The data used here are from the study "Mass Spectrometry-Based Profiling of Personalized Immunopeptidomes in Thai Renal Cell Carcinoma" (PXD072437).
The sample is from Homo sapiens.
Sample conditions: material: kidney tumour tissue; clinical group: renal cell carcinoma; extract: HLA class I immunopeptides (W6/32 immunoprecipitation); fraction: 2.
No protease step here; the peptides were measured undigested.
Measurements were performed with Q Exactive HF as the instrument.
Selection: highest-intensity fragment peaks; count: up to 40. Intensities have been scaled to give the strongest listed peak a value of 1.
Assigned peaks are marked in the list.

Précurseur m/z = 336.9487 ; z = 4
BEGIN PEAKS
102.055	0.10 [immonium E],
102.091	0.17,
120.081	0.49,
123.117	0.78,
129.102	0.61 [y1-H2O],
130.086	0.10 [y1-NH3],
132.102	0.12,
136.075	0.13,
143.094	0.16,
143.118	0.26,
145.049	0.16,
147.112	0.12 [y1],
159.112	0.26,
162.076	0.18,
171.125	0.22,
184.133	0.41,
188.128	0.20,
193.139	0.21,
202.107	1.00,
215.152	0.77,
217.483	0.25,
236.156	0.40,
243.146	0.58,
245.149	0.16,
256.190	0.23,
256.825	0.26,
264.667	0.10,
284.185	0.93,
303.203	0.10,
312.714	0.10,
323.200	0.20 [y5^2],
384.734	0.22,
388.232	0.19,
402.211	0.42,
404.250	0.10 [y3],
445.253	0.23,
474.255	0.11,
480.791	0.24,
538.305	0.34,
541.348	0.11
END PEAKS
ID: KTLDEILQEKK [90%]
Calculated monoisotopic mass: 1343.7660 Da; Explained intensity: 11%; Backbone bonds with an ion: 3 of 10; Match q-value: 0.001; Stretches of unproven order: K1-I6, L7-Q8, E9-K10